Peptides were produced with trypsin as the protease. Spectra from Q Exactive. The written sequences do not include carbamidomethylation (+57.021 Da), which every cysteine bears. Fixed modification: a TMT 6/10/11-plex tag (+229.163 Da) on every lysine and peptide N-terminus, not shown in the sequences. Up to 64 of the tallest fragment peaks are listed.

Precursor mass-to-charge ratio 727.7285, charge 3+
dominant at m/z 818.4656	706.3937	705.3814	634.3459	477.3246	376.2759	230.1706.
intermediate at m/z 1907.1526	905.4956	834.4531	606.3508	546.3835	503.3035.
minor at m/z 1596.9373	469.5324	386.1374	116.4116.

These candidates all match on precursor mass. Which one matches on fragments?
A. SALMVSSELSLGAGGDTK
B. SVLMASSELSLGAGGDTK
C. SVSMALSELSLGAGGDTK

Answer C: SVSMALSELSLGAGGDTK.

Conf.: confident
Fragment annotation:
230.17 tag ion
376.28 y1
477.32 y2
503.30 b3
606.35 a4
634.35 b4
705.38 b5
706.39 y5
818.47 b6
834.45 y7
905.50 b7